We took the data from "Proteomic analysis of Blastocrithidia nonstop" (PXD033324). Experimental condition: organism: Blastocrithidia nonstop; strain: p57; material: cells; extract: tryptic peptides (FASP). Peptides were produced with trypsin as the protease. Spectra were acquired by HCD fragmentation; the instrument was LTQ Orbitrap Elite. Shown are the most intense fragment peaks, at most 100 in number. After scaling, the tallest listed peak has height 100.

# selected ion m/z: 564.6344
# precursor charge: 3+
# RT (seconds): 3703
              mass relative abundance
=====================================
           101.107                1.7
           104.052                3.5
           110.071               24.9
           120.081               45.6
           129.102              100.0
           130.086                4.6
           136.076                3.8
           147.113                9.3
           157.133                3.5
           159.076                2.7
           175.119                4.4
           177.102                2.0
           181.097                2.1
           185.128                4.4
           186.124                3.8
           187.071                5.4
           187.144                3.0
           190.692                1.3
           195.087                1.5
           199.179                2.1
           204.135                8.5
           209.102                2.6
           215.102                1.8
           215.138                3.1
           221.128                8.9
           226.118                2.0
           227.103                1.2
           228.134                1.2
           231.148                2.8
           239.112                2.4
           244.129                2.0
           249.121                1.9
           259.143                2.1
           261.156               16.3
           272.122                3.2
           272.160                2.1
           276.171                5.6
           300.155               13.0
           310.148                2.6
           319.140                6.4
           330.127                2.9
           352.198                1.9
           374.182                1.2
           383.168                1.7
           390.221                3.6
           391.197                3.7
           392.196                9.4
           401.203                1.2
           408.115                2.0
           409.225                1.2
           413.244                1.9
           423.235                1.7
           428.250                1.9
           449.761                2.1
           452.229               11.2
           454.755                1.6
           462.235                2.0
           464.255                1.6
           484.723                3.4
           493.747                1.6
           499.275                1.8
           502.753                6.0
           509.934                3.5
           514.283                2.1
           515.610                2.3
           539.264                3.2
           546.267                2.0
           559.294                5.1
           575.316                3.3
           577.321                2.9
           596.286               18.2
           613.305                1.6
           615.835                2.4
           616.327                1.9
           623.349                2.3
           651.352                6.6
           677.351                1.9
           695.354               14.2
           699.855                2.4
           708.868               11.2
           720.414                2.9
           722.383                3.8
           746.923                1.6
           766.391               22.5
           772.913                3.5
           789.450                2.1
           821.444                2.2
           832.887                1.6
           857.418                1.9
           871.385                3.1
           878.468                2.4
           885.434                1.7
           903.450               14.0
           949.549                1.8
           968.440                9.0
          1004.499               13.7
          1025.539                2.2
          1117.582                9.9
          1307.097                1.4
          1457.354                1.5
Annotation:
  147.113 y1
  204.135 y2
  261.156 y3
  392.196 y4
  539.264 y5
  596.286 y6
  695.354 y7
  766.391 y8
  903.450 y9
  452.229 y9²⁺
  1004.499 y10
  502.753 y10²⁺
  1117.582 y11
  559.294 y11²⁺
  615.835 y12²⁺
  651.352 y13²⁺
  708.868 y14²⁺
  772.913 y15²⁺
  515.610 y15³⁺
  276.171 b2
  391.197 b3
  462.235 b4
  575.316 b5
  789.450 b7
  499.275 b9²⁺
  577.321 b11²⁺
  129.102 y1-H2O
  130.086 y1-NH3
  186.124 y2-H2O
  244.129 y3-NH3
  493.747 y10-H2O²⁺
  259.143 b2-NH3
  454.755 b8-H2O²⁺
  157.133 int(AI-CO)
  159.076 int(DA-CO)
  185.128 int(AI)
  187.071 int(DA)
  187.144 int(LT-CO)
  209.102 int(HA)
  215.138 int(LT)
  228.134 int(AVG)
  239.112 int(TH)
  300.155 int(DAI)
  352.198 int(LTH)
  423.235 int(LTHA)
  428.250 int(KDAI)
  101.107 imm. K
  104.052 imm. M
  110.071 imm. H
  120.081 imm. F
Ranking: {"FKDAILTHAVGFMGGK": "99%"}
Mods: none; Calculated mass: 1690.8865 Da; Explained intensity: 78%